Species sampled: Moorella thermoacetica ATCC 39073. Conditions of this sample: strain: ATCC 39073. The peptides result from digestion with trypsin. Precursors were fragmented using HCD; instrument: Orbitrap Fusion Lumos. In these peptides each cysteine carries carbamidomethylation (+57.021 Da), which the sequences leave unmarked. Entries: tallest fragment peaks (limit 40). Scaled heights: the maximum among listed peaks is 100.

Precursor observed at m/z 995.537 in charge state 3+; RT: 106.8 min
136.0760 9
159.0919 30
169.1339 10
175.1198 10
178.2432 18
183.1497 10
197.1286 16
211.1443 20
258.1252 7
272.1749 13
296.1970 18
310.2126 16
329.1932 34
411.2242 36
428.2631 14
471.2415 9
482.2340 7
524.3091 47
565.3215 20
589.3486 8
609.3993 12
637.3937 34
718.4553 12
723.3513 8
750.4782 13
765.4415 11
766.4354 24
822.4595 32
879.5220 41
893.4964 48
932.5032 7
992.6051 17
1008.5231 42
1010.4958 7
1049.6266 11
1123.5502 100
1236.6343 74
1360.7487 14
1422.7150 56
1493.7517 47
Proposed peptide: IPVVDIIEIGAGGGSIAWIDDAGSLHVGPR (98%)
PTMs: none | Matched intensity: 89% | Bonds covered: 21 of 29 | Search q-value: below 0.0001 | Measured neutral mass: 2983.589 Da | Stretches of unproven order: I1-P2, V4-D5, A11-I16, S24-L25
Explained peaks:
159.0919,imm(W)
169.1339,internal PV-CO
175.1198,y(1)
183.1497,a(2)
197.1286,internal PV
211.1443,b(2)
258.1252,internal AW
272.1749,y(2)
296.1970,internal PVV
310.2126,b(3)
329.1932,y(3)
411.2242,internal PVVD
428.2631,y(4)
524.3091,b(5)
565.3215,y(5)
609.3993,a(6)
637.3937,b(6)
750.4782,b(7)
765.4415,y(7)
822.4595,y(8)
879.5220,b(8)
893.4964,y(9)
992.6051,b(9)
1008.5231,y(10)
1049.6266,b(10)
1123.5502,y(11)
1236.6343,y(12)
1360.7487,b(15)-H2O
1422.7150,y(13)
1493.7517,y(14)